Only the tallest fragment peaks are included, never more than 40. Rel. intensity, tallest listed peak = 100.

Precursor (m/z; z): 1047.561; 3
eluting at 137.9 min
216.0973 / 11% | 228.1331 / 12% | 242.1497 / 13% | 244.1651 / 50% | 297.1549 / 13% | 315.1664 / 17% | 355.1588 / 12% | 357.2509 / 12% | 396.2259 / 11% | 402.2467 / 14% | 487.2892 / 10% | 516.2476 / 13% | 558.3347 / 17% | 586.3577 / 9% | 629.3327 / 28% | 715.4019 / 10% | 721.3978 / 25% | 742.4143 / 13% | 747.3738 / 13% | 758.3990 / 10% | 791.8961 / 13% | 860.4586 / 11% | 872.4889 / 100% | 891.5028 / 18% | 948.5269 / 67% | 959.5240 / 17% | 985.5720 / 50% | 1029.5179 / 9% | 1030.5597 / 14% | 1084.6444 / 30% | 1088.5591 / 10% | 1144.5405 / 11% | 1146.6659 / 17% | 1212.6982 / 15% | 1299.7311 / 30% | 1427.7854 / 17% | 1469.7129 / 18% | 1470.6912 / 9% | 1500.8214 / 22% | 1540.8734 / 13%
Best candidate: INSVSSGLAEADLETILQSQVLPSSLMLPK
Certainty: 90%
Molecular formula: C137H234N34O47S
Explained intensity: 61%
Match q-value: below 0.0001
Order not fixed by the main ion series: I1-N2, V4-L8, A9-A11, L13-I16, P23-M27, P29-K30
Labelled peaks:
y2 244.1651
y3 357.2509
y8 872.4889
y9 985.5720
y10 1084.6444
y11 1212.6982
y12 1299.7311
y13 1427.7854
y14 1540.8734
b2 228.1331
b3 315.1664
b8 758.3990
b11 1029.5179
b12 1144.5405
b3-H2O 297.1549
b4-H2O 396.2259
b15-H2O 1469.7129
b15-NH3 1470.6912
internal-QS 216.0973
internal-LQ 242.1497
internal-PSSLM 516.2476
internal-PSSLML 629.3327

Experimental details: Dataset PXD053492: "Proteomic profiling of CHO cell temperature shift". Sample species: Cricetulus griseus. Cells were lysed in RIPA buffer with sonication, then digested with trypsin by semi-automated SP3. Peptides were separated by nano C18 reversed-phase LC with a 150 min gradient and analysed by Orbitrap DDA (top 20 HCD) in positive mode. Conditions of this sample: strain: CHO-K1 (monoclonal antibody producing); material: cells; medium: SFM-II; treatment: 37 °C (no shift). The digesting enzyme was trypsin. Instrument and fragmentation method: Orbitrap Eclipse, HCD.